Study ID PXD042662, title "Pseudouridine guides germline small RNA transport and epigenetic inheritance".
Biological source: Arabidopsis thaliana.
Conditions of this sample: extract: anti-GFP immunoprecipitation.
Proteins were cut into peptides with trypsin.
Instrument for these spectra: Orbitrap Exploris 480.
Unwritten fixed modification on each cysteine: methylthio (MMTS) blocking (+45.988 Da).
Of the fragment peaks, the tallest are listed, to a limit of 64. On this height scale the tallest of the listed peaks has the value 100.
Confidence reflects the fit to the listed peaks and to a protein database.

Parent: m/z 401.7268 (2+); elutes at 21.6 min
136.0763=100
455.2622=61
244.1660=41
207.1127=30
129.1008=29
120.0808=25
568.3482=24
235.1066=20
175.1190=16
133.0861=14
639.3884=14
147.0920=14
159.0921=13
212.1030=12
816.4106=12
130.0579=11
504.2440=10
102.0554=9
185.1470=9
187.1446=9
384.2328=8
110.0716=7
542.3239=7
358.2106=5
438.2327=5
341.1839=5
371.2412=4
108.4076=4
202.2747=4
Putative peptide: YAIPNPK
Chance of being right: 99%
Other candidates: none
Elemental formula: C38H59N9O10 | Theoretical neutral mass: 801.4385 Da | Precursor mass error: +0.7 ppm | Backbone bonds with an ion: 5 of 6 | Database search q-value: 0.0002 | Protein: Mitochondrial phosphate carrier protein 3, mitochondrial (MPT3, Q9FMU6) | Location: 261-267 | Species: Arabidopsis thaliana
Labelled peaks:
136.0763=100 immonium Y
455.2622=61 y4
244.1660=41 y2
207.1127=30 a2
129.1008=29 ?
120.0808=25 ?
568.3482=24 y5
235.1066=20 b2
175.1190=16 ?
133.0861=14 ?
639.3884=14 y6
147.0920=14 ?
159.0921=13 ?
212.1030=12 PN internal
816.4106=12 ?
130.0579=11 ?
504.2440=10 ?
102.0554=9 ?
185.1470=9 ?
187.1446=9 ?
384.2328=8 ?
110.0716=7 ?
542.3239=7 ?
358.2106=5 y3
438.2327=5 y4-17
341.1839=5 y3-17
371.2412=4 ?
108.4076=4 ?
202.2747=4 ?